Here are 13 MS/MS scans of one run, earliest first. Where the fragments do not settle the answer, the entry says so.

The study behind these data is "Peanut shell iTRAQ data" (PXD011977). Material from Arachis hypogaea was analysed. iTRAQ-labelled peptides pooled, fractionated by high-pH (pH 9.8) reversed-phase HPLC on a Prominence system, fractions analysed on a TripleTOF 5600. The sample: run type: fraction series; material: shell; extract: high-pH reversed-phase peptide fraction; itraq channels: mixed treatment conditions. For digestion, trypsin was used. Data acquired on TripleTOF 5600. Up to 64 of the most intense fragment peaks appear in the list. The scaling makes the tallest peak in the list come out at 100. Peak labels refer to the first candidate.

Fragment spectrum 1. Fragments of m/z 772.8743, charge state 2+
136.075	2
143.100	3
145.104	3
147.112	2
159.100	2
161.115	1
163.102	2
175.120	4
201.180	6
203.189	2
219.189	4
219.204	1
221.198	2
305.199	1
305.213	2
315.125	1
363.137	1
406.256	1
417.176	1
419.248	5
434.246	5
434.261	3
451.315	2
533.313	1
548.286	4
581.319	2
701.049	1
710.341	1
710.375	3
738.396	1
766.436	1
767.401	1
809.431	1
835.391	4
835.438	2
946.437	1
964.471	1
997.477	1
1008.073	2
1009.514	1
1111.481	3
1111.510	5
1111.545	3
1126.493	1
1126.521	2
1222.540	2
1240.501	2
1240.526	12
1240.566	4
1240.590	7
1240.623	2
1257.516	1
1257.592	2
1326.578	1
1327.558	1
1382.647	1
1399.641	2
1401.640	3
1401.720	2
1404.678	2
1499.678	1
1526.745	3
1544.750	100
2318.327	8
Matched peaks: y1 (175.120), y3 (419.248), y4 (548.286), y7 (835.391), y9 (1111.510), b1 (434.261), b2 (581.319), b3 (710.375), b4 (767.401), b6 (997.477), b7 (1126.521), y8-H2O (946.437), a1 (406.256), prec (1544.750), whole tag (305.213)
Rank 1: (+304.21)-EFEGTEEMIR (prob. 0.90)
Elemental formula: C59[13C]7H105N16[15N]O23S
Error: -10.0 ppm
Residues the ladder does not order: T5-E6, M8-I9

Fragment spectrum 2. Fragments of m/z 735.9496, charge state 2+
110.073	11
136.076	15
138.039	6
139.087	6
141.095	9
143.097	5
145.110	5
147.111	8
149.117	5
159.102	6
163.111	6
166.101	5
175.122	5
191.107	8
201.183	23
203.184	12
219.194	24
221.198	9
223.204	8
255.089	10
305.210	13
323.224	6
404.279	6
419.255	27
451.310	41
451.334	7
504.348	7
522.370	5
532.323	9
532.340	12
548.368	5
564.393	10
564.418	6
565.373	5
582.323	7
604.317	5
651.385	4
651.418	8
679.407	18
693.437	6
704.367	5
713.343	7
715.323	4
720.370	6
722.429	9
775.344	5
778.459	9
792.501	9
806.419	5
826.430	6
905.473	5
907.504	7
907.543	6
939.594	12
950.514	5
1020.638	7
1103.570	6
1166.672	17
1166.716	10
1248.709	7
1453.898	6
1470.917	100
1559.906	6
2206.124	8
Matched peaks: y1 (451.310), y2 (564.393), y3 (693.437), y4 (792.501), y5 (939.594), b1 (419.255), b2 (532.340), b3 (679.407), b4 (778.459), b5 (907.504), a2 (504.348), a3 (651.418), whole tag (305.210)
Rank 1: (+304.21)-NIFVELK(+304.21) (prob. 0.99)
Elemental formula: C55[13C]14H115N15[15N]2O17
Error: -15.0 ppm
Protein: ATP synthase 24 kDa subunit, mitochondrial (Ahy_B03g063526, A0A444ZXJ8)
Protein's organism: Arachis hypogaea
Residues the ladder does not order: none

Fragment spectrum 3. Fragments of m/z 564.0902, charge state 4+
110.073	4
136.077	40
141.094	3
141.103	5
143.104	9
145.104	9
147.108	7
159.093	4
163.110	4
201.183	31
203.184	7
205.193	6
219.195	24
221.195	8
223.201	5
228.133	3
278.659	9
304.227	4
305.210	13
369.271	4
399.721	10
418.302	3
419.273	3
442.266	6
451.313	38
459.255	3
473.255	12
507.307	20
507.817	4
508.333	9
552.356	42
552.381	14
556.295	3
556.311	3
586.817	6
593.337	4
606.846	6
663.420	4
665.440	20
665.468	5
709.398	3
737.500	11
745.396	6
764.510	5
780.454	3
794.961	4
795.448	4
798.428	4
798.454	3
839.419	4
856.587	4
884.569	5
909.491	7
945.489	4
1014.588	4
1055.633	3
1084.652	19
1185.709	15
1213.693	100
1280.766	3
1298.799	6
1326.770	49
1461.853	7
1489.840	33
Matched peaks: y1 (451.313), y2 (552.356), y3 (665.440), y4 (764.510), b1 (737.500), b2 (884.569), b3^2+ (507.307), b4 (1084.652), b5 (1213.693), b6 (1326.770), b7 (1489.840), b8^2+ (794.961), a2 (856.587), Y immonium (136.077), whole tag (305.210)
Rank 1: (+304.21)-K(+304.21)FEAEIYVLTK(+304.21) (prob. 0.99)
Elemental formula: C85[13C]21H173N22[15N]3O27
Error: -10.3 ppm
Residues the ladder does not order: none

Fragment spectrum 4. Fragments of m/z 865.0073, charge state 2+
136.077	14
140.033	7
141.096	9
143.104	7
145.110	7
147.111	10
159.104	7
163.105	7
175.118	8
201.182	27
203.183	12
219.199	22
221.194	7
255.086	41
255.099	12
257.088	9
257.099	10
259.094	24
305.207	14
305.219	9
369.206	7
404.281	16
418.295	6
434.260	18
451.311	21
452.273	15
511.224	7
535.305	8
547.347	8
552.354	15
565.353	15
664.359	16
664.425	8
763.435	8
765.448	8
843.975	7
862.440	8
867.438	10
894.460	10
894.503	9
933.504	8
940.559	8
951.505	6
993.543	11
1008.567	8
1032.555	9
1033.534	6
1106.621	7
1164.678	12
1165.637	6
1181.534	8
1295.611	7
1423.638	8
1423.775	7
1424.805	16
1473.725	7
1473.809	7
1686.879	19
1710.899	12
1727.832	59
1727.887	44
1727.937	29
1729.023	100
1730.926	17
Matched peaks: y1 (451.311), y2 (552.354), y8 (1164.678), b1 (452.273), b2 (565.353), b3 (664.425), b5 (894.460), b6 (993.543), b7 (1106.621), b2-H2O (547.347), prec (1729.023), whole tag (305.207)
Rank 1: (+304.21)-FLVDDVLATK(+304.21) (prob. 0.90)
Elemental formula: C66[13C]14H133N17[15N]2O22
Error: -16.3 ppm
Protein: Protein-lysine N-methyltransferase Ahy_B04g071885 (Ahy_B04g071885, A0A444ZLU5)
Protein's organism: Arachis hypogaea
Residues the ladder does not order: none

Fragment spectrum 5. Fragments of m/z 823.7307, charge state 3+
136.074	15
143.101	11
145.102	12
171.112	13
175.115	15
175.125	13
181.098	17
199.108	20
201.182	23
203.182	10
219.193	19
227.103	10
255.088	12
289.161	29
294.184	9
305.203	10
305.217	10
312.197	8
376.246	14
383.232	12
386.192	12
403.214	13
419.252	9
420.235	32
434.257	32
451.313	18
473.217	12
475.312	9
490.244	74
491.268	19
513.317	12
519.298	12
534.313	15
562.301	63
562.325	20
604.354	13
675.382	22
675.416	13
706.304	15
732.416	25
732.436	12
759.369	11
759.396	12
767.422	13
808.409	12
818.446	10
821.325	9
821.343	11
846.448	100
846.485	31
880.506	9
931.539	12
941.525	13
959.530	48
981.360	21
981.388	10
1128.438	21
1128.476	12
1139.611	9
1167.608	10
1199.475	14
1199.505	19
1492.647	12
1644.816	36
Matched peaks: y3 (403.214), y4 (490.244), y7 (821.343), y8 (981.388), y9 (1128.438), y10 (1199.475), b1 (434.257), b2 (491.268), b5 (732.416), b6 (846.448), b7 (959.530), y3-NH3 (386.192), y4-NH3 (473.217), y13-H2O (1492.647), b7-H2O (941.525), a3 (534.313)
Rank 1: (+304.21)-EGALGNIPTIAFC(+57.02)DTDSPMR (prob. 0.99)
Elemental formula: C98[13C]7H169N28[15N]O35S2
Error: -11.3 ppm
Residues the ladder does not order: A3-G5, P8-I10, D14-D16, P18-R20

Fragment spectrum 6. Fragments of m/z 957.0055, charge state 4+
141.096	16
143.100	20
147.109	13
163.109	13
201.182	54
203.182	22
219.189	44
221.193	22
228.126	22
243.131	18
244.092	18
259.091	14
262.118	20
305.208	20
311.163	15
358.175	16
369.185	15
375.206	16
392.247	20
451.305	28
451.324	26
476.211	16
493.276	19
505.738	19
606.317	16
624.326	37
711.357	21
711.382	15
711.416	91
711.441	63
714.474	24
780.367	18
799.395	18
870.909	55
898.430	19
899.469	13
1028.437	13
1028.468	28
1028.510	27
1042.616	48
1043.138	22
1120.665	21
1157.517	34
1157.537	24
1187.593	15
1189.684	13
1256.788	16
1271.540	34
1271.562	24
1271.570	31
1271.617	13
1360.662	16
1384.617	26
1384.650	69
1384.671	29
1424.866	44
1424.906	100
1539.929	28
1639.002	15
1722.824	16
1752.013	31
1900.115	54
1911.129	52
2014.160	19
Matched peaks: y1 (451.324), y3 (711.441), y7 (1424.906), y8 (1539.929), y9 (1639.002), y11 (1900.115), y13^2+ (1042.616), b1 (392.247), b3 (624.326), b4 (711.357), b7 (1028.468), b8 (1157.537), b9 (1271.570), b10 (1384.650), b3-H2O (606.317), b13-H2O (1722.824), int FNVD (476.211)
Rank 1: (+304.21)-STMSSTEENLENIAIFNVDPALK(+304.21)PYK(+304.21) via the M+1 peak (prob. 0.80) / (+304.21)-STMSSTEEDLENIAIFNVDPALK(+304.21)PYK(+304.21) (prob. 0.10)
More than one peptide fits the precursor and some of the fragments.

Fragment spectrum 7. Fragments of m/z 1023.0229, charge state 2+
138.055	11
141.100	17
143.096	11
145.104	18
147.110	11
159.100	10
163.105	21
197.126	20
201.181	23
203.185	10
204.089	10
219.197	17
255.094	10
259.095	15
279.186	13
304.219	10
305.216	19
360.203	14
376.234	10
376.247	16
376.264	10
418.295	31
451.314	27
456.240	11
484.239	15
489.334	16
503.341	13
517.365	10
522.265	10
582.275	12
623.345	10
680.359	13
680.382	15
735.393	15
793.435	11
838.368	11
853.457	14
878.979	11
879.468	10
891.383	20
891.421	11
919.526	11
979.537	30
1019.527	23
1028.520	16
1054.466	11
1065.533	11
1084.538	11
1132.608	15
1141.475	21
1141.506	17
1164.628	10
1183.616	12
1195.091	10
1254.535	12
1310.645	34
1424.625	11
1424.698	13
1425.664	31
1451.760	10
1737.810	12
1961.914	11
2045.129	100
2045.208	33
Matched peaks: y11 (1310.645), y12 (1425.664), b1 (376.247), b2 (489.334), b4 (735.393), b7 (1065.533), b8 (1164.628)
Rank 1: (+304.21)-ALMDQMAVIATEEYR (prob. 0.90)
Elemental formula: C81[13C]7H145N22[15N]O28S2
Error: +1.8 ppm
Residues the ladder does not order: Q5-A7, I9-R15

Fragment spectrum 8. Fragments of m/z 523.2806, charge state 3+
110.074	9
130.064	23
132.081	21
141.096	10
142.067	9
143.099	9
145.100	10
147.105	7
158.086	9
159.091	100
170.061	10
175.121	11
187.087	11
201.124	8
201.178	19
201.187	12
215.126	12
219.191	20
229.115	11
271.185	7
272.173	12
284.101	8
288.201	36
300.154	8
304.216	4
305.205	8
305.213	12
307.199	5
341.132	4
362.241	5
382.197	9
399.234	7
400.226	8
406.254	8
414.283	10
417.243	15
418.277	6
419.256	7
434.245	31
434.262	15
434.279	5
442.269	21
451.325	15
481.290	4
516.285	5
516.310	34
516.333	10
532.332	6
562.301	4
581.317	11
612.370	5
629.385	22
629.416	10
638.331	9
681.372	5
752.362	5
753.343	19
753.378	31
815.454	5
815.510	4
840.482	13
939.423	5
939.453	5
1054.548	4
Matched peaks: y1 (175.121), y2 (288.201), y3 (417.243), y4 (516.310), b1 (434.262), b2 (581.317), b4 (753.378), b5 (939.453), y3-H2O (399.234), y3-NH3 (400.226), y5-NH3 (612.370), a1 (406.254), W immonium (159.091), whole tag (305.213)
Rank 1: (+304.21)-EFGDWLVEIR (prob. 0.99)
Elemental formula: C66[13C]7H110N17[15N]O20
Error: -9.5 ppm
Protein: Exocyst complex component (Ahy_B06g080558, A0A444YID2)
Protein's organism: Arachis hypogaea
Residues the ladder does not order: G3-D4

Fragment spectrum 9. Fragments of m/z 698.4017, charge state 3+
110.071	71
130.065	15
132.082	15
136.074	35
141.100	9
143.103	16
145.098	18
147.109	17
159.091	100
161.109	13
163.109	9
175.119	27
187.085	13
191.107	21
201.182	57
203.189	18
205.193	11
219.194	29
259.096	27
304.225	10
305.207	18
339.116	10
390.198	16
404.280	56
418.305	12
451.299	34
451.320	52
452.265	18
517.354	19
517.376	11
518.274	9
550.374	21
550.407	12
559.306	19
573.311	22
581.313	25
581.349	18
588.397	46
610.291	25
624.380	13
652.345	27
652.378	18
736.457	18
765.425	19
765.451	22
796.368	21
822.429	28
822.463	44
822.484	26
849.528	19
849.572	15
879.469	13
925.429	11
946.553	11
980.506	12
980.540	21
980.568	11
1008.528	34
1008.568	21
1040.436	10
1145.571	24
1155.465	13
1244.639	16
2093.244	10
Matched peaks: y1 (451.320), y3 (736.457), b2 (581.313), b4 (765.451), b5 (822.463), b6 (1008.528), b7^2+ (573.311), a6 (980.540), H immonium (110.071), W immonium (159.091)
Rank 1: (+304.21)-FEALGWHVIWVK(+304.21) (prob. 0.99)
Elemental formula: C89[13C]14H153N23[15N]2O21
Error: -12.0 ppm
Residues the ladder does not order: F1-E2, A3-L4, V8-I9, W10-V11

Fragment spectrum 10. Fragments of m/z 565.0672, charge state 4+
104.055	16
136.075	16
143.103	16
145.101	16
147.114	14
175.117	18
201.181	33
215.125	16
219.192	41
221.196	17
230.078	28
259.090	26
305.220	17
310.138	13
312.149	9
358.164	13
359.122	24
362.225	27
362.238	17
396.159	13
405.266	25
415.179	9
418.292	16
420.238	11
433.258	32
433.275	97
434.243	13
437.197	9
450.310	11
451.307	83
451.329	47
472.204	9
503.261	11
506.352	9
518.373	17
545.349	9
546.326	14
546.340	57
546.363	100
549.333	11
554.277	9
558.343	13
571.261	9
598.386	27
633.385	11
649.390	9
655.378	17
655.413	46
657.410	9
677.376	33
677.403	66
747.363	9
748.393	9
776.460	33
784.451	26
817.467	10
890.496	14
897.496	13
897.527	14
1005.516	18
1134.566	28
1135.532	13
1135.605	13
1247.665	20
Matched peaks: y2 (598.386), y3 (655.413), y4 (784.451), y5 (897.527), b1 (362.238), b2 (433.275), b3 (546.363), b4 (677.403), b5 (776.460), b6 (890.496), b7 (1005.516), b8 (1134.566), b9 (1247.665), int NDE (359.122), int NDEL (472.204), M immonium (104.055)
Rank 1: (+304.21)-GALMVNDELLLEGFK(+304.21) (prob. 0.50) / (+304.21)-GALMVNDELILEGFK(+304.21) (prob. 0.50)
I/L variants: identical fragment masses.

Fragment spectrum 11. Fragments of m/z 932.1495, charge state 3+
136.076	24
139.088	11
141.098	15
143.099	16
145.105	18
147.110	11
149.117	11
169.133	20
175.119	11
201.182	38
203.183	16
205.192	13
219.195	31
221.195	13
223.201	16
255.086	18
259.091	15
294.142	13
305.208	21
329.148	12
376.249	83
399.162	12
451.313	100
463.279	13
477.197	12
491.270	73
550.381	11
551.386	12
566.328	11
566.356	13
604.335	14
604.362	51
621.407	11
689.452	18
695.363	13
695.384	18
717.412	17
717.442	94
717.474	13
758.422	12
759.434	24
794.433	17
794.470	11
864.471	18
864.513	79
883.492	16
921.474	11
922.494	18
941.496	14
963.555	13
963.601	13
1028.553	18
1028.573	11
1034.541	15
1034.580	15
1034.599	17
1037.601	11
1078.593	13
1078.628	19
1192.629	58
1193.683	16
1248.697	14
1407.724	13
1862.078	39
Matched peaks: y1 (451.313), y2 (566.356), y3 (695.384), y4 (794.470), y6 (1028.553), b1 (376.249), b2 (491.270), b3 (604.362), b4 (717.442), b5 (864.513), b6 (963.601), b7 (1078.593), b8 (1192.629), a2 (463.279), a4 (689.452), Y immonium (136.076)
Rank 1: (+304.21)-ADLLFVDNPVGTGYSFVEDK(+304.21) (prob. 0.99)
Elemental formula: C114[13C]14H196N28[15N]2O39
Error: -15.0 ppm
Residues the ladder does not order: P9-Y14, S15-F16

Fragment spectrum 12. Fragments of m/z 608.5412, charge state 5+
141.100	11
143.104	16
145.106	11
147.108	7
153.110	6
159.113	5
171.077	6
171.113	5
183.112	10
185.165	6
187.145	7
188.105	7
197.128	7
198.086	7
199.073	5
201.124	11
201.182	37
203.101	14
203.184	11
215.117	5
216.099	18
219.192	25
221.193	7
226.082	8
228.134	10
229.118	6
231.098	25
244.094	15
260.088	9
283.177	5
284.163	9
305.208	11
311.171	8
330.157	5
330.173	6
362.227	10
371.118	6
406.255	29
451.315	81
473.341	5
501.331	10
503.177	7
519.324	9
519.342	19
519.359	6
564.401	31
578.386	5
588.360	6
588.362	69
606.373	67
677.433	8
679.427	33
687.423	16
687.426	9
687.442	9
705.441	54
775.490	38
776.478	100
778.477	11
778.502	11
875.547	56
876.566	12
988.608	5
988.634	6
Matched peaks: y1 (451.315), y2 (564.401), y3 (679.427), b1 (406.255), b2 (519.342), b3 (606.373), b4 (705.441), b5 (776.478), b6 (875.547), b7 (988.634), b2-H2O (501.331), b3-H2O (588.362), int VA (171.113), int LS-H2O (183.112), int NT-H2O (198.086), int LS (201.124), int TE-CO (203.101), int NT (216.099), int NE-H2O (226.082), int IN (228.134), int DI (229.118), int TE (231.098), int NE (244.094), int SGD (260.088)
Rank 1: (+304.21)-TLSVAVINESGDINTITEVVDLK(+304.21) (prob. 0.99)
Elemental formula: C119[13C]14H228N32[15N]2O45
Error: -10.3 ppm
Protein: Legume lectin domain-containing protein (Ahy_A09g041435, A0A445BCS5)
Protein's organism: Arachis hypogaea
Residues the ladder does not order: N8-V20

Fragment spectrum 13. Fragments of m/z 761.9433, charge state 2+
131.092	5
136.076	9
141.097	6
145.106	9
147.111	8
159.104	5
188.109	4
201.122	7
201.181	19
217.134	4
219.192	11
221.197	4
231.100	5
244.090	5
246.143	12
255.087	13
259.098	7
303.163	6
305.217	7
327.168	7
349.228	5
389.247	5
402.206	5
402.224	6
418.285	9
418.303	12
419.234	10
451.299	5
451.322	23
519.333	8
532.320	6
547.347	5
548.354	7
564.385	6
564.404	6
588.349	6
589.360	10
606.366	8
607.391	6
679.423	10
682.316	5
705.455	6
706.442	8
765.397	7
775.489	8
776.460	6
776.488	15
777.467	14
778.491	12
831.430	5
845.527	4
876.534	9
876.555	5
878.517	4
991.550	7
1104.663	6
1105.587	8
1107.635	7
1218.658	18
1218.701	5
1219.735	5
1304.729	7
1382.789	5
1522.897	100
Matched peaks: y3 (419.234), y4 (532.320), y7 (845.527), y9 (1105.587), b1 (418.303), b2 (547.347), b4 (765.397), b7 (1104.663), y3-NH3 (402.206), prec (1522.897)
Rank 1: (+304.21)-LEMSLLIPFR (prob. 0.90)
Elemental formula: C64[13C]7H119N16[15N]O17S
Error: -11.5 ppm
Protein: Glutamate dehydrogenase (Ahy_B01g053515, A0A445ARZ8)
Protein's organism: Arachis hypogaea
Residues the ladder does not order: P8-R10